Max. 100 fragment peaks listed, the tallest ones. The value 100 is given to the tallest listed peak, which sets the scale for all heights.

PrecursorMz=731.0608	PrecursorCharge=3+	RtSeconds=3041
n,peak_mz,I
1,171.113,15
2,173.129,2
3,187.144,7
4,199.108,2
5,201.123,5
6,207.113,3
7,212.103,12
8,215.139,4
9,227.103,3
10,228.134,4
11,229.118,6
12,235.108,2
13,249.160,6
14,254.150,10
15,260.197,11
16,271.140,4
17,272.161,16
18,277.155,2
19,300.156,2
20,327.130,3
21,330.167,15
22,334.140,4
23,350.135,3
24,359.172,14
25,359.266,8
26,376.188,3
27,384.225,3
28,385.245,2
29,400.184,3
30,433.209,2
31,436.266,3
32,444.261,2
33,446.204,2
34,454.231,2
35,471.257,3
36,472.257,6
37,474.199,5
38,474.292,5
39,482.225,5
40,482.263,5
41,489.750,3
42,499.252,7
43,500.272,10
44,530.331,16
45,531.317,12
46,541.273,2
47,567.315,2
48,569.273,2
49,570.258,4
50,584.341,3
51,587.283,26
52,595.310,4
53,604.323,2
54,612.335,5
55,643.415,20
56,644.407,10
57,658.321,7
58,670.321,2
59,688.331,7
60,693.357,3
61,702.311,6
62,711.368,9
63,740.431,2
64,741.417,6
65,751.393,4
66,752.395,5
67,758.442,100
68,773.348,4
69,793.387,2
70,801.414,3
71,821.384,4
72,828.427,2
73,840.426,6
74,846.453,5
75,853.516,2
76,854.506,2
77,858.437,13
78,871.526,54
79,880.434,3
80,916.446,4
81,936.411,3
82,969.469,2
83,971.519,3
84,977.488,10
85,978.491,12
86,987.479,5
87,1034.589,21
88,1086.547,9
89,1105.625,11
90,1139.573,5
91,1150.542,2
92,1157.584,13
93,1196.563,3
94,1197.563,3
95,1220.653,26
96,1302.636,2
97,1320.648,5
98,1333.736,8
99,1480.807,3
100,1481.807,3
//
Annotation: [(260.197, "y2 +LK"), (359.266, "y3 +V"), (474.292, "y4 +N[Deamidated]"), (531.317, "y5 +G"), (758.442, "y7 +NL"), (871.526, "y8 +I"), (436.266, "y8^2+"), (1034.589, "y9 +Y"), (1105.625, "y10 +A"), (1220.653, "y11 +D"), (1333.736, "y12 +L"), (1480.807, "y13 +F"), (846.453, "y15^2+ +PN"), (171.113, "b2 +AV"), (272.161, "b3 +T"), (385.245, "b4 +L"), (500.272, "b5 +D"), (711.368, "b7 +PN"), (858.437, "b8 +F"), (971.519, "b9 +L"), (1086.547, "b10 +D"), (1157.584, "b11 +A"), (1320.648, "b12 +Y"), (741.417, "y7-NH3"), (854.506, "y8-NH3"), (254.150, "b3-H2O"), (482.263, "b5-H2O"), (693.357, "b7-H2O"), (840.426, "b8-H2O"), (1139.573, "b11-H2O"), (1302.636, "b12-H2O"), (173.129, "internal VT-CO"), (187.144, "internal TL-CO"), (201.123, "internal VT"), (207.113, "internal AY-CO"), (212.103, "internal PN"), (215.139, "internal TL"), (228.134, "internal IN"), (229.118, "internal LD"), (235.108, "internal AY"), (249.160, "internal YI-CO"), (277.155, "internal YI"), (300.156, "internal LDA"), (327.130, "internal DPN"), (330.167, "internal TLD"), (350.135, "internal DAY"), (359.172, "internal PNF"), (376.188, "internal FLD"), (400.184, "internal NLGN[Deamidated]"), (472.257, "internal PNFL"), (474.199, "internal DPNF"), (587.283, "internal PNFLD"), (658.321, "internal PNFLDA"), (1481.807, "y13 iso1")]
Likeliest peptide: AVTLDPNFLDAYINLGN[Deamidated]VLK
Probability: 85%
Not ruled out: AVTLDPNFLDAYIN[Deamidated]LGNVLK 10%
The site of the modification is ambiguous.
Monoisotopic mass: 2190.1572 Da | Error: +1.5 ppm | Cleavages seen: 15 of 19 | Source protein: UDP-N-acetylglucosamine--peptide N-acetylglucosaminyltransferase 110 kDa subunit (OGT, O15294) | Residues: 217-236 | Protein's organism: Homo sapiens | Neutral mass: 2190.161 Da | Order not shown by the fragments: A1-V2, P6-N7, N14-L15, L19-K20

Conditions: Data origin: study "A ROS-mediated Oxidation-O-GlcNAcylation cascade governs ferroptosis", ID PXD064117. Sample species: Homo sapiens. Conditions of this sample: material: gel band of OGT protein; extract: SDS-PAGE in-gel trypsin digest. Digestion: trypsin. Peptides were fragmented with HCD and the spectra were recorded on Orbitrap Fusion Lumos.